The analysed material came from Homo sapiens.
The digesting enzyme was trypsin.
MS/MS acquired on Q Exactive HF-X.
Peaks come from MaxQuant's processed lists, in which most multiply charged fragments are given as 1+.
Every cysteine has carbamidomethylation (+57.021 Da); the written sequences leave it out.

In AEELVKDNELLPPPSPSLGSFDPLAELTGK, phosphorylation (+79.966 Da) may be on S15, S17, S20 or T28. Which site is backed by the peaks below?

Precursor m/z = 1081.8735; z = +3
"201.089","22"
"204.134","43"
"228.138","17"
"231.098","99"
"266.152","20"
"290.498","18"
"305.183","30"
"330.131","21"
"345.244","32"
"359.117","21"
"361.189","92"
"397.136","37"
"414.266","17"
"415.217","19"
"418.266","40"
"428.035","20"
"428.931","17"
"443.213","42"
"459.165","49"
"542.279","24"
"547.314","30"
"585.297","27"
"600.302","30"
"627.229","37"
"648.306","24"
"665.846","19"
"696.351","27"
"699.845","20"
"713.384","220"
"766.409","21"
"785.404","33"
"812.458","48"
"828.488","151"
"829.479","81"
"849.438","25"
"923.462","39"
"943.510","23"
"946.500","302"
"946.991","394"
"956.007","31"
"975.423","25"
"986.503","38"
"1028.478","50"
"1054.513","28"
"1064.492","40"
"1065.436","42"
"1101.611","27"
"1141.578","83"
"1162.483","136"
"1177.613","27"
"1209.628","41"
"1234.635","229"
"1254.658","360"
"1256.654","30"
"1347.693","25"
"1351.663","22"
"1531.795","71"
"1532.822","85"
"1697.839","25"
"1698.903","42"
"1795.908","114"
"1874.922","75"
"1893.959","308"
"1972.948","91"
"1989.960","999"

The modification is located at S15, i.e. AEELVKDNELLPPPS(+79.97)PSLGSFDPLAELTGK. The site that agrees with y15++ at 766.409 and y15 at 1531.795 is S15 and not S17. For y11 at 1177.613, y12 at 1234.635 and y15 at 1531.795, S15 gives a match and placement on S20 gives none. Putting the modification on S15 matches y8 at 828.488, y12 at 1234.635 and y15 at 1531.795; putting it on T28 does not.

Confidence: 0.98
Peak labels: b2 at 201.089, y2 at 204.134, y3 at 305.183, b3 at 330.131, a4 at 415.217, y4 at 418.266, b4 at 443.213, internal PPPS(+79.97) at 459.165, b5 at 542.279, y5 at 547.314, y13-NH3++ at 665.846, y15++ at 766.409, b7 at 785.404, y8 at 828.488, y17-H3PO4++ at 849.438, y9 at 943.510, y19-H3PO4++ at 946.500, b9 at 1028.478, b10 at 1141.578, y11 at 1177.613, y12 at 1234.635, b11 at 1254.658, y25++ at 1351.663, y15 at 1531.795, y18-H2O at 1874.922, y19-NH3 at 1972.948, y19 at 1989.960